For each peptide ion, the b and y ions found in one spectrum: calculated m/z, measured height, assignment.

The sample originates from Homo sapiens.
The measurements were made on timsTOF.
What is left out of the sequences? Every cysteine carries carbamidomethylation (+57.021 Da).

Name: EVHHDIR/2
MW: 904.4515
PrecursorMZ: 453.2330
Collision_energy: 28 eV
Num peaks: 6
288.203 59 y2
366.177 40 b3
403.230 18 y3
540.289 98 y4
618.263 100 b5
677.348 47 y5

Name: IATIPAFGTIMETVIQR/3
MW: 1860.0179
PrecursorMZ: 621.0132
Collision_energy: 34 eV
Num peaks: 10
303.178 85 y2
416.262 60 y3
515.330 27 y4
567.350 58 b6
616.378 48 y5
745.420 100 y6
872.488 72 b9
876.461 65 y7
989.545 93 y8
1147.614 34 y10

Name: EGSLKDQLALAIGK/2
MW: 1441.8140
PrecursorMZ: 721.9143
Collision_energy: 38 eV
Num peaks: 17
317.218 69 y3
387.187 93 b4
388.255 100 y4
501.340 81 y5
515.282 79 b5
572.377 85 y6
630.309 37 b6
685.461 40 y7
758.368 71 b7
813.519 65 y8
871.452 60 b8
928.546 60 y9
942.489 46 b9
1055.573 21 b10
1056.641 42 y10
1126.610 8 b11
1239.694 18 b12

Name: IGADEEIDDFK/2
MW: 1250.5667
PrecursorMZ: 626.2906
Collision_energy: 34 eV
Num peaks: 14
294.181 50 y2
357.177 34 b4
409.208 100 y3
486.219 62 b5
524.235 58 y4
615.262 39 b6
637.319 59 y5
766.362 35 y6
843.373 27 b8
895.404 30 y7
958.400 32 b9
1010.431 27 y8
1081.468 8 y9
1138.490 44 y10

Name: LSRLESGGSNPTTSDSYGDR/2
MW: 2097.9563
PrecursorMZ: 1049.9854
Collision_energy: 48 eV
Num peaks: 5
470.309 89 b4
510.231 67 y4
597.263 100 y5
900.369 90 y8
1001.501 78 b10

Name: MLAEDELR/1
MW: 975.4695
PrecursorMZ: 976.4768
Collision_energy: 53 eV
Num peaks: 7
288.203 77 y2
417.246 17 y3
445.212 54 b4
532.273 62 y4
560.238 49 b5
732.352 100 y6
802.365 67 b7

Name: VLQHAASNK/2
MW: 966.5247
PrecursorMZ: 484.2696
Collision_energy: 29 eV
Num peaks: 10
213.160 86 b2
419.225 80 y4
478.277 100 b4
490.262 94 y5
549.314 88 b5
620.352 58 b6
627.321 73 y6
707.383 64 b7
755.379 89 y7
868.464 40 y8

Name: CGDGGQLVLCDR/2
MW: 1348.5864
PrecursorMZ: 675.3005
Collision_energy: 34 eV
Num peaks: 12
333.086 98 b3
390.108 46 b4
450.177 83 y3
563.261 68 y4
575.188 67 b6
662.329 80 y5
775.413 60 y6
960.493 67 y8
1017.515 67 y9
1060.455 21 b10
1132.542 100 y10
1189.563 22 y11

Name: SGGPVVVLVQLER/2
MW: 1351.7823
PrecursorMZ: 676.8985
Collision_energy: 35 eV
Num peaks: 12
299.135 24 b4
398.203 17 b5
497.272 31 b6
545.304 28 y4
596.340 44 b7
644.373 50 y5
709.424 25 b8
757.457 38 y6
856.525 100 y7
936.551 21 b10
955.594 43 y8
1054.662 18 y9

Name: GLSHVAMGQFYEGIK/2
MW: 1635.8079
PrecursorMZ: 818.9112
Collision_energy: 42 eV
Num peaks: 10
317.218 53 y3
395.204 100 b4
494.272 97 b5
565.309 63 b6
609.324 72 y5
756.393 43 y6
881.430 22 b9
1028.498 47 b10
1143.550 62 y10
1191.562 61 b11

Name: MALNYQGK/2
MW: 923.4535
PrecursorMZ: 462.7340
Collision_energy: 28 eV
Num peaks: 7
316.169 41 b3
332.193 100 y3
495.256 51 y4
593.275 38 b5
609.299 61 y5
722.383 33 y6
793.420 65 y7

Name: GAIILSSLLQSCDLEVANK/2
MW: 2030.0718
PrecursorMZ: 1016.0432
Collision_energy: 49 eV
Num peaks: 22
242.150 65 b3
261.156 53 y2
332.193 93 y3
355.234 100 b4
431.261 94 y4
468.318 74 b5
555.350 87 b6
560.304 13 y5
642.382 62 b7
673.388 30 y6
755.466 81 b8
788.415 87 y7
868.550 54 b9
948.445 6 y8
996.609 25 b10
1035.478 97 y9
1083.641 47 b11
1163.536 36 y10
1276.620 73 y11
1389.704 28 y12
1476.736 28 y13
1600.825 26 b15

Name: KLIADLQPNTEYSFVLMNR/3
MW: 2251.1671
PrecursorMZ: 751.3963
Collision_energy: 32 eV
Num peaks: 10
420.202 68 y3
533.286 37 y4
632.355 100 y5
735.856 95 y12(2+)
737.383 50 b13(2+)
779.423 32 y6
782.477 31 b7
866.455 25 y7
1029.519 16 y8
1094.620 28 b10

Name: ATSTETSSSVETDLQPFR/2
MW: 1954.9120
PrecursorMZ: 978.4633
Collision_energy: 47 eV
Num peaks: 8
419.240 62 y3
490.214 19 b5
547.299 90 y4
660.383 100 y5
1005.500 75 y8
1104.568 49 y9
1191.600 70 y10
1278.632 32 y11